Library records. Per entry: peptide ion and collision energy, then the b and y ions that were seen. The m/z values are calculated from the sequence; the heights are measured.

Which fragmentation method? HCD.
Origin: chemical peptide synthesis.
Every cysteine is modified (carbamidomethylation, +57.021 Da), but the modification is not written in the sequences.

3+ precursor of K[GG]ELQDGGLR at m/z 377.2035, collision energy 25
(175.119 : 15) y1
(243.140 : 4) b3^2
(259.140 : 11) y5^2
(288.203 : 7) y2
(345.224 : 17) y3
(372.188 : 37) b2
(402.246 : 35) y4
(485.272 : 39) b3
(517.273 : 100) y5
(613.330 : 5) b4
(645.331 : 15) y6

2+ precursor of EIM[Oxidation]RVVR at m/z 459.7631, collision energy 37
(175.119 : 100) y1
(243.134 : 12) b2
(265.182 : 15) y4^2
(274.187 : 26) y2
(373.256 : 36) y3
(395.242 : 7) y6^2

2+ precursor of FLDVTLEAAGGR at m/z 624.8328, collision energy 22
(175.119 : 3) y1
(232.140 : 4) y2
(261.160 : 46) b2
(289.162 : 18) y3
(360.199 : 16) y4
(376.187 : 55) b3
(387.709 : 1) y8^2
(431.236 : 27) y5
(475.255 : 25) b4
(494.757 : 3) y10^2
(551.299 : 4) y11^2
(560.279 : 49) y6
(576.303 : 17) b5
(673.363 : 45) y7
(689.387 : 10) b6
(774.410 : 100) y8
(818.429 : 7) b7
(873.479 : 23) y9
(889.467 : 5) b8
(960.504 : 5) b9
(988.506 : 90) y10
(1101.590 : 4) y11

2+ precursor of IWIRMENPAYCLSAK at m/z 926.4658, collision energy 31
(147.113 : 44) y1
(218.150 : 44) y2
(300.171 : 33) b2
(305.182 : 100) y3
(418.266 : 44) y4
(520.771 : 22) b8^2
(556.289 : 44) b9^2
(569.356 : 22) b4
(578.297 : 56) y5
(637.821 : 22) b10^2
(717.836 : 11) b11^2
(741.360 : 22) y6
(829.439 : 44) b6
(909.450 : 56) y8
(943.482 : 100) b7
(1023.493 : 22) y9
(1111.572 : 78) b9
(1274.635 : 89) b10
(1434.666 : 33) b11
(1547.750 : 22) b12
(1634.782 : 22) b13
(1705.819 : 22) b14

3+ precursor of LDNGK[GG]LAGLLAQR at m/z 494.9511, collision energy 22
(175.119 : 5) y1
(229.118 : 17) b2
(244.153 : 16) y4^2
(300.695 : 7) y5^2
(303.178 : 13) y2
(321.664 : 4) b5^2
(329.206 : 8) y6^2
(343.161 : 2) b3
(364.724 : 11) y7^2
(374.215 : 81) y3
(378.206 : 9) b6^2
(413.725 : 22) b7^2
(421.266 : 3) y8^2
(442.235 : 6) b8^2
(487.299 : 100) y4
(498.777 : 30) b9^2
(555.319 : 14) b10^2
(570.846 : 10) y10^2
(600.383 : 16) y5
(627.867 : 36) y11^2
(642.321 : 13) b5
(657.404 : 89) y6
(685.381 : 23) y12^2
(728.441 : 30) y7
(755.405 : 18) b6
(826.442 : 17) b7
(841.525 : 7) y8
(883.463 : 22) b8
(996.547 : 25) b9

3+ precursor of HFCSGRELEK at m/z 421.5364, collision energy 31
(147.113 : 59) y1
(276.155 : 8) y2
(285.135 : 69) b2
(373.164 : 12) b6^2
(389.239 : 3) y3
(409.722 : 4) y7^2
(437.685 : 68) b7^2
(445.165 : 3) b3
(489.737 : 46) y8^2
(494.227 : 53) b8^2
(518.282 : 3) y4
(532.197 : 3) b4
(558.748 : 100) b9^2
(563.271 : 78) y9^2
(731.405 : 3) y6
(818.437 : 25) y7
(978.467 : 14) y8
(987.447 : 3) b8

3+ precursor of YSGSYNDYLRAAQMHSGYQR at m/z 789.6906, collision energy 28
(175.119 : 6) y1
(251.103 : 31) b2
(374.180 : 8) y6^2
(395.156 : 6) b4
(439.701 : 6) y7^2
(523.262 : 6) y4
(610.294 : 25) y5
(652.817 : 6) y11^2
(709.359 : 8) y12^2
(745.339 : 6) b13^2
(747.353 : 19) y6
(790.891 : 47) y13^2
(848.405 : 22) y14^2
(878.394 : 8) y7
(879.389 : 11) b15^2
(905.426 : 39) y15^2
(986.958 : 42) y16^2
(1006.452 : 8) y8
(1030.474 : 19) y17^2
(1058.984 : 100) y18^2
(1102.500 : 64) y19^2

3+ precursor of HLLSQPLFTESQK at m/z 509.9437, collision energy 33
(147.113 : 12) y1
(251.150 : 25) b2
(275.171 : 5) y2
(290.166 : 6) b5^2
(338.692 : 9) b6^2
(362.203 : 19) y3
(364.234 : 14) b3
(370.185 : 2) y6^2
(451.266 : 10) b4
(475.253 : 13) y8^2
(491.246 : 11) y4
(579.325 : 100) b5
(592.294 : 34) y5
(739.362 : 79) y6
(789.462 : 6) b7
(852.446 : 9) y7
(949.499 : 10) y8

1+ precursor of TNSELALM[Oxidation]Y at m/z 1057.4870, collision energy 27
(216.098 : 14) b2
(303.130 : 12) b3
(329.117 : 100) y2
(432.173 : 40) b4
(442.201 : 74) y3
(513.238 : 40) y4
(545.257 : 38) b5
(616.294 : 93) b6
(626.322 : 31) y5
(729.378 : 59) b7
(755.364 : 4) y6
(842.396 : 6) y7
(876.413 : 28) b8

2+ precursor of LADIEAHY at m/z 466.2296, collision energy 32
(182.081 : 7) y1
(185.128 : 30) b2
(300.155 : 17) b3
(319.140 : 100) y2
(390.177 : 29) y3
(519.220 : 17) y4
(632.304 : 17) y5
(747.331 : 47) y6
(818.368 : 38) y7

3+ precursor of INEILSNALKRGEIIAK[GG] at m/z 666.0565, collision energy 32
(228.134 : 60) b2
(261.156 : 69) y1
(332.193 : 67) y2
(357.177 : 85) b3
(445.277 : 19) y3
(470.261 : 18) b4
(606.875 : 7) y10^2
(707.412 : 57) y12^2
(719.904 : 7) b13^2
(763.954 : 74) y13^2
(776.446 : 11) b14^2
(820.496 : 53) y14^2
(868.507 : 8) b16^2
(885.018 : 97) y15^2
(942.039 : 100) y16^2
(1028.621 : 10) y8
(1413.817 : 10) y12

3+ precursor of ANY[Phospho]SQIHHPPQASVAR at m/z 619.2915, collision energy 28
(175.119 : 6) y1
(186.087 : 17) b2
(364.706 : 9) y7^2
(413.233 : 100) y8^2
(429.117 : 22) b3
(432.257 : 3) y4
(481.762 : 26) y9^2
(503.294 : 4) y5
(516.149 : 2) b4
(516.208 : 10) b8^2
(550.291 : 23) y10^2
(564.735 : 2) b9^2
(606.833 : 14) y11^2
(631.352 : 4) y6
(644.208 : 7) b5
(670.863 : 8) y12^2
(677.290 : 3) b11^2
(714.379 : 39) y13^2
(728.405 : 18) y7
(757.292 : 3) b6
(825.458 : 77) y8
(835.894 : 47) y14^2
(841.378 : 5) b15^2
(892.915 : 4) y15^2
(894.351 : 12) b7
(962.517 : 10) y9
(1031.409 : 24) b8
(1099.576 : 1) y10

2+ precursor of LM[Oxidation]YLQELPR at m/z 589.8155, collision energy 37
(175.119 : 9) y1
(261.127 : 44) b2
(272.172 : 31) y2
(385.256 : 22) y3
(424.190 : 21) b3
(514.298 : 20) y4
(642.357 : 48) y5
(755.441 : 44) y6
(918.504 : 100) y7
(1065.540 : 2) y8